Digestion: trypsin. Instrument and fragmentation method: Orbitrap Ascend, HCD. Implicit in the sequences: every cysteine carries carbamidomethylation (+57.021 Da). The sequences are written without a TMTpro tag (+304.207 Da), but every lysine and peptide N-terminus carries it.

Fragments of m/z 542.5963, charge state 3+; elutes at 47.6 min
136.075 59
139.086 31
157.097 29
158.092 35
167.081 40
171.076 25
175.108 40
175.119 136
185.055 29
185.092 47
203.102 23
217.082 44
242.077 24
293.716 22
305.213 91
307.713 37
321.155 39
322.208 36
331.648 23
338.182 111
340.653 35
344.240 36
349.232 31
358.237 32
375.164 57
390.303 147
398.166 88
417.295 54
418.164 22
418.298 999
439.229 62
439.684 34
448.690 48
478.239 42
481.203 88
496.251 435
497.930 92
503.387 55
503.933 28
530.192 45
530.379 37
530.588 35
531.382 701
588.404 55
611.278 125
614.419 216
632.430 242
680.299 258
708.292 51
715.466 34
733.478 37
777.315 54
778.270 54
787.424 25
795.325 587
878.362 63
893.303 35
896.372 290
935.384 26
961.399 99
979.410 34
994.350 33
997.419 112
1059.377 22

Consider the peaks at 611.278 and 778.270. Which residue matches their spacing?
Measured gap 166.992 versus residue mass 166.998: a match to serine (S) with phosphorylation.

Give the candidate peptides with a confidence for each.
LITTDS[Phospho]DGTYR
Probability: 99%
Also possible: nothing close

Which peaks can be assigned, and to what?
ion	m/z
imm Y	136.075
y1-17	158.092
int. TT-28	175.108
y1	175.119
int. TT-18	185.092
int. TT	203.102
int. TD	217.082
cleaved tag	305.213
y2-17	321.155
y2	338.182
y6-98^2+	340.653
a1	390.303
y7-98^2+	398.166
b1	418.298
y3	439.229
y8-98^2+	448.690
y4-18	478.239
y4	496.251
a2	503.387
b2	531.382
y5	611.278
b3-18	614.419
b3	632.430
y6-98	680.299
b4-18	715.466
b4	733.478
y6	778.270
y7-98	795.325
y7	893.303
y8-98	896.372
y8	994.350
y9-98	997.419

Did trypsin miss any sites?
It has none.